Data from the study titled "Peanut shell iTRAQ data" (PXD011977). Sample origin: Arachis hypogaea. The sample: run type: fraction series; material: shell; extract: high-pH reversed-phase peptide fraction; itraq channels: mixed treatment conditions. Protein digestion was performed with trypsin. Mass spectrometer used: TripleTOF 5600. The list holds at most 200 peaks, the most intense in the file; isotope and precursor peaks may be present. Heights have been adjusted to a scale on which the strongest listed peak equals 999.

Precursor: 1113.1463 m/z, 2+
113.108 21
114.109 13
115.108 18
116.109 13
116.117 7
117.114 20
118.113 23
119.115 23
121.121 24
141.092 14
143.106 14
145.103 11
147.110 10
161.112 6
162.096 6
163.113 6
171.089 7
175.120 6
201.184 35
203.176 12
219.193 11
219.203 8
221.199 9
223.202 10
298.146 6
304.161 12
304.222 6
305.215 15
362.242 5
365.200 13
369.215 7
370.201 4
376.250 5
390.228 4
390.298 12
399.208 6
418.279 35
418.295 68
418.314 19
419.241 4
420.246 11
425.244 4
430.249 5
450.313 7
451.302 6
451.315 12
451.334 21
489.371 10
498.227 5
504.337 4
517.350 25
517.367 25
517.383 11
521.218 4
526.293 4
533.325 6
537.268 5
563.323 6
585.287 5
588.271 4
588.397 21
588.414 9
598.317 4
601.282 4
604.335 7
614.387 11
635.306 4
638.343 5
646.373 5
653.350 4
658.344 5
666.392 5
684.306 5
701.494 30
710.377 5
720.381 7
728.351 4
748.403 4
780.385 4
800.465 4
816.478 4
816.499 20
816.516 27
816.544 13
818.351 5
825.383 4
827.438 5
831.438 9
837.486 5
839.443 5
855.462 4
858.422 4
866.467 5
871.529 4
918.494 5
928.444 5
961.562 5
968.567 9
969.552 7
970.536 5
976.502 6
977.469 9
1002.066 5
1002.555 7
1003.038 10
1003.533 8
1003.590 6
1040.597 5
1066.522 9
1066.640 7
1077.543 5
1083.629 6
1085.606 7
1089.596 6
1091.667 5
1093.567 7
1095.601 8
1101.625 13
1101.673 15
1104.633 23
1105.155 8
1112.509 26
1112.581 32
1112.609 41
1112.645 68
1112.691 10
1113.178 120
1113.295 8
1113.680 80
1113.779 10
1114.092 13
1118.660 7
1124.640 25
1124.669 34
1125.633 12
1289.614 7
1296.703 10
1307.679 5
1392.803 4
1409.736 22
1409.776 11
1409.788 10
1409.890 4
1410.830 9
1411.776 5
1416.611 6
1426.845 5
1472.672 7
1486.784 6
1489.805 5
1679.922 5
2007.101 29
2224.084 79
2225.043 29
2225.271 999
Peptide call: [iTRAQ8plex]-LVAIDLGDRPAWYK[iTRAQ8plex] (0.99)
Modified residues: an iTRAQ 8-plex tag on the N-terminus and an iTRAQ 8-plex tag on K14
Theoretical neutral mass: 2224.2829 Da
Share of listed intensity explained: 17%
Cleavages seen: 11 of 13
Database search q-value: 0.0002
Measured neutral mass: 2224.278 Da
Order not fixed by the main ion series: G7-D8, P10-A11
Peak annotations: reporter 113.11; reporter 114.11; reporter 115.11; reporter 116.11; reporter 116.12; reporter 117.11; reporter 118.11; reporter 119.12; reporter 121.12; whole tag 305.22; a1 390.30; b1 418.30; y1 451.32; a2 489.37; b2 517.37; b3 588.40; y2 614.39; b4 701.49; y3 800.47; b5 816.52; y5 968.57; b8-H2O 1083.63; b8 1101.63; precursor-NH3²⁺ 1104.63; y6 1124.64; y8 1296.70; y9 1409.79